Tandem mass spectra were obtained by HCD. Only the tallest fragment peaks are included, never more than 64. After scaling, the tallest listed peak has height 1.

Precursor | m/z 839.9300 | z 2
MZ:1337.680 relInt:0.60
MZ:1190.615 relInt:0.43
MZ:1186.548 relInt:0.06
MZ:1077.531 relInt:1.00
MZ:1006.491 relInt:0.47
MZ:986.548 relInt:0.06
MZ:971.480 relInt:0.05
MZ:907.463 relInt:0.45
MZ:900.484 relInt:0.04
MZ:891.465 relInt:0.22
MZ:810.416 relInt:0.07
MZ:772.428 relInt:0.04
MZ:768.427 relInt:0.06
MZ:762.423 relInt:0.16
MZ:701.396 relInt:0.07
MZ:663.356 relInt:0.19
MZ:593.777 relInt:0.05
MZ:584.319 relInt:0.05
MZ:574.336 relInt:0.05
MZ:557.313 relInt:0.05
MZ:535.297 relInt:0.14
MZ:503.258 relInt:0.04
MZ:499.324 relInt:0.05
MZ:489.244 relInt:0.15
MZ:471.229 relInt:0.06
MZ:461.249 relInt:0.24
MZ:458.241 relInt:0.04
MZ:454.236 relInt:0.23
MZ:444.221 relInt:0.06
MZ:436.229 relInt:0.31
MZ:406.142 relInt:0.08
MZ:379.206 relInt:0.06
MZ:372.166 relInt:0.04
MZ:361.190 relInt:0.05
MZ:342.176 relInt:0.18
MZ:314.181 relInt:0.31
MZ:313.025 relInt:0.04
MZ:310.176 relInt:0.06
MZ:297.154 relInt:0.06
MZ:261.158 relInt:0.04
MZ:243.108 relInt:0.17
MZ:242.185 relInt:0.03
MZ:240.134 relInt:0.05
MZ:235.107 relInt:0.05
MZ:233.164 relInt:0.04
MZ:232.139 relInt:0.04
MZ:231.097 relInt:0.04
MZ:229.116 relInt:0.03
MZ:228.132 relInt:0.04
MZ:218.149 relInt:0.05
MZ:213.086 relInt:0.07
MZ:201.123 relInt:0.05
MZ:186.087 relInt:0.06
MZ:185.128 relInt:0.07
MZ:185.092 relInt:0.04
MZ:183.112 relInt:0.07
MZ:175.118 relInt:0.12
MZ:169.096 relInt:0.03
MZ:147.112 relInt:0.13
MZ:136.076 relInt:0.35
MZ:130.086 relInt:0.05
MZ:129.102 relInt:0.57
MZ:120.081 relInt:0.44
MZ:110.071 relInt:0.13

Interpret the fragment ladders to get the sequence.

Neutral mass 1677.845 Da (precursor m/z 839.9300, 2+).

Take water plus a proton (19.018) as the start and read the y series from the C-terminus:
y1 175.118: +156.100 = R
y2 232.139: +57.021 = G
y3 379.206: +147.067 = F
y4 436.229: +57.023 = G
y5 535.297: +99.068 = V
y6 663.356: +128.059 = Q
y7 762.423: +99.067 = V
y8 891.465: +129.042 = E
y9 1006.491: +115.026 = D
y10 1077.531: +71.040 = A
y11 1190.615: +113.084 = L/I
y12 1337.680: +147.065 = F
How far from the last y ion to MH+? 341.17 = residues not identified by this step

b ladder, starting at 1.007 for a proton, read from the N-terminus:
b? 186.087: +185.080 = tentatively A + N, or G + Q, order unknown
b? 243.108: +57.021 = G
b? 342.176: +99.068 = V
b? 489.244: +147.068 = F

Together the steps give <gap 185.080>GVFLADEVQVGFGR, with each open stretch written as its mass. Each L may be isoleucine.

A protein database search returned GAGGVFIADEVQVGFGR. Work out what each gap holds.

GAG accounts for the 185.080 gap (calc. 185.080).
Peptide mass: 1677.847 Da (calculated).

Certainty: 99%
Identified fragments: 120.081 (Imm-F), 175.118 (y1+), 185.128 (internal IA), 186.087 (b3+), 201.123 (internal EV-CO), 228.132 (internal VQ), 229.116 (internal EV), 232.139 (y2+), 233.164 (internal FI-CO), 243.108 (b4+), 261.158 (internal FI), 314.181 (a5+), 342.176 (b5+), 379.206 (y3+), 436.229 (y4+), 461.249 (a6+), 471.229 (b6-H2O+), 489.244 (b6+), 535.297 (y5+), 584.319 (b7-H2O+), 663.356 (y6+), 762.423 (y7+), 891.465 (y8+), 1006.491 (y9+), 1077.531 (y10+), 1190.615 (y11+), 1337.680 (y12+)